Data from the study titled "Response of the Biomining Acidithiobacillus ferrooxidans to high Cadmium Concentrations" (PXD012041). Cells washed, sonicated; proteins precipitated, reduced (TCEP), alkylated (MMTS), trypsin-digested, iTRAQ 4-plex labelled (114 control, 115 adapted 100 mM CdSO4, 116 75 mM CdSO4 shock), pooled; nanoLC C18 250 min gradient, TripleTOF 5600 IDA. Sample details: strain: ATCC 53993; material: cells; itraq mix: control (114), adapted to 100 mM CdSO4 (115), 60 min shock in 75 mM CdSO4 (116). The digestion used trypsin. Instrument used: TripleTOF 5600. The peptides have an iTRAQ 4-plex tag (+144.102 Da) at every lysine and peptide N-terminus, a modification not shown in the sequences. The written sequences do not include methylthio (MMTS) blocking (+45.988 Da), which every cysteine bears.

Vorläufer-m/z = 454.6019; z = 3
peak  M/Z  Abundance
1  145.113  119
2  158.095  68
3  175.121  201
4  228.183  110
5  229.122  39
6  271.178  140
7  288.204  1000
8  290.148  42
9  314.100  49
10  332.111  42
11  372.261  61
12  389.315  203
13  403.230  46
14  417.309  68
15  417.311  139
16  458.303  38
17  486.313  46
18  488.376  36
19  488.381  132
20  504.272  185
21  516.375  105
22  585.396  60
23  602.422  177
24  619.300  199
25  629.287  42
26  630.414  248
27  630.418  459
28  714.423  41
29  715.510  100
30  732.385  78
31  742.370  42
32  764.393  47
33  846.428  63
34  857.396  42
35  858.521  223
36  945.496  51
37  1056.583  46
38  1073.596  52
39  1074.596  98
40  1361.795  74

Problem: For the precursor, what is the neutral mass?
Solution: 1360.784 Da, the result of (m/z minus 1.00728) times 3.

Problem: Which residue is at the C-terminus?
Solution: Arginine, symbol R.

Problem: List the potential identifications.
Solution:
#1 KVNIDTDLR, confident, 99%

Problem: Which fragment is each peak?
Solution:
- 175.121: y1
- 288.204: y2
- 403.230: y3
- 504.272: y4
- 619.300: y5
- 732.385: y6
- 846.428: y7
- 945.496: y8
- 417.309: b1
- 516.375: b2
- 630.418: b3
- 372.261: b4^2
- 858.521: b5
- 1074.596: b7
- 158.095: y1-NH3
- 271.178: y2-NH3
- 1056.583: b7-H2O
- 389.315: a1
- 488.381: a2
- 602.422: a3
- 1361.795: prec
- 314.100: DTD-H2O internal
- 332.111: DTD internal

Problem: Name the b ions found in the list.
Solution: b1, b2, b3, b4, b5 and b7.

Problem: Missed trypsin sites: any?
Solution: n = 1; after K1.

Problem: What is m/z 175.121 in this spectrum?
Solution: The signal at m/z 175.121 is annotated y1: the last residue (R), charge 1+.

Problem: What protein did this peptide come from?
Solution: Fructose-1,6-bisphosphate aldolase (DN052_12450, A0A2W1K0W2), residues 273 to 281 (other genes whose proteins hold it: 1).